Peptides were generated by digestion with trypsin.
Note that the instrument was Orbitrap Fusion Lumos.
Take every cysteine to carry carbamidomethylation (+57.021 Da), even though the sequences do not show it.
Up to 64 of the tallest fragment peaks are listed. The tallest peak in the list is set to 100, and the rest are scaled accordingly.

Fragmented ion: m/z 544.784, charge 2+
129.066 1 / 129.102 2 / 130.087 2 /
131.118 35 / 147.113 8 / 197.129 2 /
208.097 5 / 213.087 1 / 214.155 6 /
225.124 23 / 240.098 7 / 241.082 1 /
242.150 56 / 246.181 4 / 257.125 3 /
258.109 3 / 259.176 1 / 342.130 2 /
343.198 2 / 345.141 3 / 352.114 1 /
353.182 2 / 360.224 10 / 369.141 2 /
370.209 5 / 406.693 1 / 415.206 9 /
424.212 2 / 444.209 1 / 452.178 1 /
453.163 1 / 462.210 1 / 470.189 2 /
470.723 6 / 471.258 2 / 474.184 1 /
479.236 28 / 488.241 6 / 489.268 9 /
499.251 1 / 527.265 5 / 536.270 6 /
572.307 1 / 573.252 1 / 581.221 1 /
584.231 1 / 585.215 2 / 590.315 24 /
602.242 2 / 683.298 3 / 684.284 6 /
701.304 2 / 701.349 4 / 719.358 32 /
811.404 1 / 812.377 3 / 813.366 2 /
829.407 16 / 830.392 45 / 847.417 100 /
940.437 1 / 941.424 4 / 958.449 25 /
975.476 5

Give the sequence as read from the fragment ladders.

Since the precursor at m/z 544.784 has charge 2+, its neutral mass is 1087.553 Da.

Series: y; read from: C-terminus; start: water plus a proton (19.018):
y1 147.113: +128.095 = K
y2 246.181: +99.068 = V
y3 360.224: +114.043 = N
y4 489.268: +129.044 = E
y5 590.315: +101.047 = T
y6 719.358: +129.043 = E
y7 847.417: +128.059 = Q
y8 975.476: +128.059 = Q
Last y -> MH+ (whole peptide): 113.08 = L/I

The b series is read from the N-terminus and starts from a proton (1.007):
b2 242.150: +241.143 = a gap consistent with L/I + Q
b3 370.209: +128.059 = Q
b4 499.251: +129.042 = E

The matched peptide is LQQETENVK, calculated mass 1087.551 Da. These steps cannot tell L from I.

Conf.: 99%
Peak annotations:
mz,ion
129.102,y1-H2O
130.087,y1-NH3
147.113,y1
214.155,a2
225.124,b2-NH3
240.098,internal QE-H2O
242.150,b2
246.181,y2
257.125,internal QQ
258.109,internal QE
343.198,y3-NH3
345.141,internal TEN
353.182,b3-NH3
360.224,y3
370.209,b3
415.206,y7-H2O^2
424.212,y7^2
444.209,internal TENV
471.258,y4-H2O
474.184,internal ETEN
479.236,y8-H2O^2
488.241,y8^2
489.268,y4
499.251,b4
536.270,p-NH3^2
572.307,y5-H2O
590.315,y5
701.349,y6-H2O
719.358,y6
829.407,y7-H2O
830.392,y7-NH3
847.417,y7
958.449,y8-NH3
975.476,y8